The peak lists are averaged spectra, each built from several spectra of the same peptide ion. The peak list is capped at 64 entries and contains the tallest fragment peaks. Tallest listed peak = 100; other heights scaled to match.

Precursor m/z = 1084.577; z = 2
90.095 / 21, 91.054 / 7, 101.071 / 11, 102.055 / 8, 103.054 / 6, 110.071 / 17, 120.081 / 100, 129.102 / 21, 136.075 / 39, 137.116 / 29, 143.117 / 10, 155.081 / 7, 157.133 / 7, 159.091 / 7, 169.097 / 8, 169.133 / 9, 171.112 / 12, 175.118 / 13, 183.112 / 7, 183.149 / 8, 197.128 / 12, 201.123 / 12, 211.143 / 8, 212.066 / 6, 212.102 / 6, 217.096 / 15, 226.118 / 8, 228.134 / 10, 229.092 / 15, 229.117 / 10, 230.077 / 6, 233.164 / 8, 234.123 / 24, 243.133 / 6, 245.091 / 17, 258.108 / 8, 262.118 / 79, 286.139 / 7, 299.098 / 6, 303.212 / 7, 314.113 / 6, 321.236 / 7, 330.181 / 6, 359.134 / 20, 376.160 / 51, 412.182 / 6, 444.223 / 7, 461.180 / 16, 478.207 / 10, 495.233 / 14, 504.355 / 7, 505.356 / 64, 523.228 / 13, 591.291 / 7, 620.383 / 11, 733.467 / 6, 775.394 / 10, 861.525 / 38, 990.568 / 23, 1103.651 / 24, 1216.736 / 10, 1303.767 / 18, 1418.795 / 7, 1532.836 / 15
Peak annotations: 102.055 -> imm E, 120.081 -> imm F, 183.112 -> internal-SL-H2O, 201.123 -> internal-SL, 228.134 -> internal-IN, 229.092 -> internal-NN, 229.117 -> internal-ID, 230.077 -> internal-ND, 234.123 -> a_2+, 243.133 -> internal-LE, 245.091 -> b_2-NH3+, 258.108 -> internal-EGA, 262.118 -> b_2+, 321.236 -> y_2+, 359.134 -> b_3-NH3+, 376.160 -> b_3+, 495.233 -> a_4+, 505.356 -> y_4+, 523.228 -> b_4+, 620.383 -> y_5+, 733.467 -> y_6+, 861.525 -> y_8+, 990.568 -> y_9+, 1103.651 -> y_10+, 1216.736 -> y_11+, 1303.767 -> y_12+, 1418.795 -> y_13+, 1532.836 -> y_14+
Match: FNNFINDSLLEGAIDALK[Label:13C(6)15N(2)]R[Label:13C(6)15N(4)]
Confidence: very high, 99%
Chemical formula: C84[13C]12H152N20[15N]6O30
Cleavages seen: 14 of 18
Residues whose order the peaks leave open: F1-N2, G12-A13, A16-L17, K18-R19

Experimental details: The sample is from Escherichia coli. Acquired with HCD fragmentation.